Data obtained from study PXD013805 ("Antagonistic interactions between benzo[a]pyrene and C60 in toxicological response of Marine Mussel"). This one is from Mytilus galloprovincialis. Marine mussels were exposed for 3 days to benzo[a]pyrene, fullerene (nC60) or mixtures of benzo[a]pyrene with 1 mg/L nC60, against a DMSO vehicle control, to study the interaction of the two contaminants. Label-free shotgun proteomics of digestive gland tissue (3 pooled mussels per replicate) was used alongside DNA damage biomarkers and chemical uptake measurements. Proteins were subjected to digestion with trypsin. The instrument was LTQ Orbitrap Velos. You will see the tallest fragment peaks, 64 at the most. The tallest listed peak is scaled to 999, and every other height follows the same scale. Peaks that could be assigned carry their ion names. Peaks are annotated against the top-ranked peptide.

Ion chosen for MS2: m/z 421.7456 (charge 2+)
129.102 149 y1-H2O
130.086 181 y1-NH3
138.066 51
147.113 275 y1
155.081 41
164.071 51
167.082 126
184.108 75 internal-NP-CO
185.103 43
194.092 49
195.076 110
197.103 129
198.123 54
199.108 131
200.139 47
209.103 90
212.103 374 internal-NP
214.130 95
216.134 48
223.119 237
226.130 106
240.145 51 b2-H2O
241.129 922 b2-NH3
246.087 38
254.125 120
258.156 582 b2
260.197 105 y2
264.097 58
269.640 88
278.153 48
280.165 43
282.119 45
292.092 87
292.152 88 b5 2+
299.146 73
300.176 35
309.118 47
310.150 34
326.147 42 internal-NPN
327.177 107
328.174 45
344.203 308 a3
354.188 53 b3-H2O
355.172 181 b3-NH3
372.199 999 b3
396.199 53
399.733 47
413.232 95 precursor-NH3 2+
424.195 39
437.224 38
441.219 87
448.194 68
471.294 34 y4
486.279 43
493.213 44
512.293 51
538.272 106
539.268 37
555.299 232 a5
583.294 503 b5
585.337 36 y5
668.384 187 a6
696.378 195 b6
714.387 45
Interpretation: TRNPNLK
Reliability: 0.75
Other contenders: something unlisted - 0.25